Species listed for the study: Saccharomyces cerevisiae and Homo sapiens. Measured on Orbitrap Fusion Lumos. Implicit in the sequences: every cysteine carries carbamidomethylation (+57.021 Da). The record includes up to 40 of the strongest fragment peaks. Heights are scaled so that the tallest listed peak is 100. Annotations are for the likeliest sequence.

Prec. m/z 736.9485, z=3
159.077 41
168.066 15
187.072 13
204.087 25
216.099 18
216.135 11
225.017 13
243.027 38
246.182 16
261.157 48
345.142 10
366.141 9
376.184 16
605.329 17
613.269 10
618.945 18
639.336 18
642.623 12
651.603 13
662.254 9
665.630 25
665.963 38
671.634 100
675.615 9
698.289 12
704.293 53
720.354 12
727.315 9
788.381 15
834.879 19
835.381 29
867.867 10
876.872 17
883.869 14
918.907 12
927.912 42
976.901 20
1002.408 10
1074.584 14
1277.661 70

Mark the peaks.
159.08 = b2, 216.10 = b3, 261.16 = y2, 345.14 = b4, 376.18 = y3, 605.33 = y5, 662.25 = y11-H3PO4²⁺, 704.29 = precursor-H3PO4³⁺, 720.35 = y6, 788.38 = b8, 835.38 = y7, 883.87 = y15-H3PO4²⁺, 976.90 = y17-H3PO4²⁺

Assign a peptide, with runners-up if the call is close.
1) SAGESKLDS[+79.9663]HS[+79.9663]DDDTKDNK [95%]

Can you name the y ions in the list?
y2, y3, y5, y6 and y7.

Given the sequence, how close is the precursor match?
With a calculated m/z of 736.9492, the error comes to -0.9 ppm.